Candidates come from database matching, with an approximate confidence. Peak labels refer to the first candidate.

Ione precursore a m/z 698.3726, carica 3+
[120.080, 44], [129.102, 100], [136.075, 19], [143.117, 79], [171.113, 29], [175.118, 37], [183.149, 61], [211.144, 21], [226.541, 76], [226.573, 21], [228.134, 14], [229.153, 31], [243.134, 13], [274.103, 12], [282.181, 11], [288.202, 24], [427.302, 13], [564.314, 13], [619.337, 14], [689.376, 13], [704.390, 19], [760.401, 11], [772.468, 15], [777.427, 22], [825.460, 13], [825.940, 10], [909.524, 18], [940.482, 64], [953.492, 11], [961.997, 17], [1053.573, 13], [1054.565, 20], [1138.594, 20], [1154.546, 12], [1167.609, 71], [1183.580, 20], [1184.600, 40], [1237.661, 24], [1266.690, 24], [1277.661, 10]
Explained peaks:
ion	m/z
y1	175.118
y7	772.468
y8	909.524
y10	1138.594
y11	1237.661
y11++	619.337
y13++	704.390
y15++	825.460
y18++	961.997
b2	171.113
y14-NH3++	760.401
y18-NH3++	953.492
a2	143.117
int. DGT	274.103
Possible sequences:
  AVDGTIEAVVNDHGLVQVTR, 0.90
PTMs: none
Precursor error: +2.2 ppm
Explained intensity: 29%
Cleavages seen: 8 of 19
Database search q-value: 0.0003
Protein: FecR family protein (CBS1_06385, A0ABX5QSA4)
Residues: 123-142

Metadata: Species sampled: Fervidobacterium changbaicum. Sample conditions: strain: CBS-1; genome: CP026721. Digest: trypsin. The spectra were recorded on Orbitrap Exploris 480.